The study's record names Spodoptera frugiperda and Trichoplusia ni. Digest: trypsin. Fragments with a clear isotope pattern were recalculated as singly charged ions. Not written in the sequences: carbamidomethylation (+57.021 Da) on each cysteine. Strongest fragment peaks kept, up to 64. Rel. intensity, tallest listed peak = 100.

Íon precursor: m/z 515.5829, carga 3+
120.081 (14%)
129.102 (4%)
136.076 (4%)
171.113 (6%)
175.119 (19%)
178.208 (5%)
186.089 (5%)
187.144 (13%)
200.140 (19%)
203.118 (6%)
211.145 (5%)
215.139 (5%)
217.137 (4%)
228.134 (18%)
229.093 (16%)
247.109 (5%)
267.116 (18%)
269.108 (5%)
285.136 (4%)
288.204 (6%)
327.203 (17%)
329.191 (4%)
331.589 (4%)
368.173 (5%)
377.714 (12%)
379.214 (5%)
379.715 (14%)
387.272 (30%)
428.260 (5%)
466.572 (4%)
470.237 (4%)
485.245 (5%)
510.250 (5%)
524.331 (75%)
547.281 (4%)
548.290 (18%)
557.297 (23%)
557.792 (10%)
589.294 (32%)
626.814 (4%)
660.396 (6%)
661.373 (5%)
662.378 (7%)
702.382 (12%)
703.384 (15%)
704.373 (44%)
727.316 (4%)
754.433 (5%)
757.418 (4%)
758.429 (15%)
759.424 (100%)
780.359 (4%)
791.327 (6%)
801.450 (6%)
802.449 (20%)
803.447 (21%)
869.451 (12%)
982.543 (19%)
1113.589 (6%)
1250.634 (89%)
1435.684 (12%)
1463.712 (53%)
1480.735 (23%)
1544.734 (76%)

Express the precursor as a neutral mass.
1543.727 Da [(m/z − 1.00728) × 3].

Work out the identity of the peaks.
| m/z | ion |
|---|---|
| 120.08 | imm(F) |
| 175.12 | y(1) |
| 267.12 | a(2) |
| 288.20 | y(2) |
| 368.17 | b(3)-CH4SO |
| 377.71 | y(6)++ |
| 387.27 | y(3) |
| 466.57 | y(11)+++ |
| 524.33 | y(4) |
| 548.29 | y(9)-H2O++ |
| 557.30 | y(9)++ |
| 754.43 | y(6) |
| 791.33 | b(6) |
| 869.45 | y(7) |
| 982.54 | y(8) |
| 1113.59 | y(9) |
| 1250.63 | y(10) |
| 1544.73 | precursor |

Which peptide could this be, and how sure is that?
M[Oxidation]FHMLDTEHVLR (confidence 85%); MFHM[Oxidation]LDTEHVLR (confidence 10%)